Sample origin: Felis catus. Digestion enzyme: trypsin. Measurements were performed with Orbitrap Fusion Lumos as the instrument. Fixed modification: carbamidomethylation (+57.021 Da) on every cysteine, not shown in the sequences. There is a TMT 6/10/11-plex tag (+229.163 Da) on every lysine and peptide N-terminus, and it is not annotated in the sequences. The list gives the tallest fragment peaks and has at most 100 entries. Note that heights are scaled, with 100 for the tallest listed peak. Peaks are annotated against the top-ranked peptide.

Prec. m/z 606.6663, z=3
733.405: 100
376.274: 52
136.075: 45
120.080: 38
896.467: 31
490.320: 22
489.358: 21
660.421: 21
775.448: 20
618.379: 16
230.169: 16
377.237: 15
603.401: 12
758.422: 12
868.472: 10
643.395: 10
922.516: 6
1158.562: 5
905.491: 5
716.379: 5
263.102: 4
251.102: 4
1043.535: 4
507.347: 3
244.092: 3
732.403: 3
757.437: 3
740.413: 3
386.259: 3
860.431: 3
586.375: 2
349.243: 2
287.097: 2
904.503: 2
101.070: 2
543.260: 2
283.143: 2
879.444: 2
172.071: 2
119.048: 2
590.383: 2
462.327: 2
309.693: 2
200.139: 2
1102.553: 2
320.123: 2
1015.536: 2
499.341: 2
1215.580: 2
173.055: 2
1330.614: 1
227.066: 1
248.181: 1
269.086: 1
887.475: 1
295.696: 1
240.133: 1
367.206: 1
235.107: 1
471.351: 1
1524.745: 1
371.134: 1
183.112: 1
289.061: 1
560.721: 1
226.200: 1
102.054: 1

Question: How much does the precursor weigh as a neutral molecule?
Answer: 1816.977 Da, i.e. (m/z − 1.00728) × 3.

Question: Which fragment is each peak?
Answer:
ion	m/z
y1 +K	376.27
y2 +L	489.36
y3 +N	603.40
y4 +G	660.42
y5 +D	775.45
y6 +F	922.52
b1 +F	377.24
b2 +L	490.32
b3 +Q	618.38
b4 +D	733.41
b5 +Y	896.47
b6 +F	1043.54
b7 +D	1158.56
b8 +G	1215.58
y2-H2O	471.35
y3-NH3	586.38
y4-NH3	643.40
y5-H2O	757.44
y5-NH3	758.42
y6-H2O	904.50
y6-NH3	905.49
b4-NH3	716.38
b5-NH3	879.44
a1	349.24
a2	462.33
a3	590.38
a5	868.47
a6	1015.54
internal-GN	172.07
internal-DG	173.06
internal-FD-CO	235.11
internal-QD	244.09
internal-FD	263.10
internal-DGN	287.10
internal-FDG	320.12
immonium Q	101.07
immonium F	120.08
immonium Y	136.08
tag ion	230.17

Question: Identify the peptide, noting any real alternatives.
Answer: FLQDYFDGNLK, 0.99